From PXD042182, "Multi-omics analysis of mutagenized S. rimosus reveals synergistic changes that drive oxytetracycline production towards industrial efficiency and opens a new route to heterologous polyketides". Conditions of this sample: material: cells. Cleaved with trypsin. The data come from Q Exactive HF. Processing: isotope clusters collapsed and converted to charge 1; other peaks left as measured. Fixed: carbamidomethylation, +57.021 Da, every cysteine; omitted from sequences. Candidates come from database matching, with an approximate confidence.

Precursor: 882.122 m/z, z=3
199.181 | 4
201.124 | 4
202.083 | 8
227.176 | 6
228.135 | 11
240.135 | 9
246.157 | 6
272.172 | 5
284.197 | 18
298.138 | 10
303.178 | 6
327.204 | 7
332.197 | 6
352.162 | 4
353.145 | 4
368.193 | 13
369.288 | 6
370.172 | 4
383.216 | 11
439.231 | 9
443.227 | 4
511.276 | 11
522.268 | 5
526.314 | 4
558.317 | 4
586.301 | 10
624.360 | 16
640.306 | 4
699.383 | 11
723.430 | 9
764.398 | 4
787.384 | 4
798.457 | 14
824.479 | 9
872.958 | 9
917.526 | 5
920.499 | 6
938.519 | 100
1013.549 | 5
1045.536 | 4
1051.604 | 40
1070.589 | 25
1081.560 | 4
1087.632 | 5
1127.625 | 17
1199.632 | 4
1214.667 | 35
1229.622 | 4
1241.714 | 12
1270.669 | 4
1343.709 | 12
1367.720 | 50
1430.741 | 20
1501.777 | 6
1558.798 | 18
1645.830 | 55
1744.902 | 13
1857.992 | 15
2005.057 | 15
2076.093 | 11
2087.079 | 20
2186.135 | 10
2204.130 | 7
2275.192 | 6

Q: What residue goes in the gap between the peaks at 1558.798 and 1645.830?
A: The match is serine (S): gap 87.032, residue mass 87.032.

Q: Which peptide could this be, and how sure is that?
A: NSPAAQAFLVSGASEYLGGTVLQHAR (very high)

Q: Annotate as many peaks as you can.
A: 201.12 int TV, 202.08 b2, 228.14 int LGG, 240.14 int PAA, 246.16 y2, 332.20 int AFL, 352.16 b4-H2O, 353.15 b4-NH3, 368.19 int PAAQ, 370.17 b4, 383.22 y3, 439.23 int PAAQA, 511.28 y4, 586.30 int PAAQAF, 624.36 y5, 640.31 b7, 723.43 y6, 824.48 y7, 872.96 y17(2+), 938.52 y9, 1051.60 y10, 1214.67 y11, 1343.71 y12, 1430.74 y13, 1501.78 y14, 1558.80 y15, 1645.83 y16, 1744.90 y17, 1857.99 y18, 2005.06 y19, 2076.09 y20, 2186.14 y21-H2O, 2275.19 y22

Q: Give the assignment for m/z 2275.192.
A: m/z 2275.192 is due to y22, that is, the last 22 residues (AQAFLVSGASEYLGGTVLQHAR), charge 1+.

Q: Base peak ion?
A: The peak at m/z 938.519 is y9: the last 9 residues (GGTVLQHAR), charge 1+.

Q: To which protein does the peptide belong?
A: Demethylspheroidene O-methyltransferase (crtF1, A0ABY3YU44), residues 83 to 108.

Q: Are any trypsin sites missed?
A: Missed sites: 0.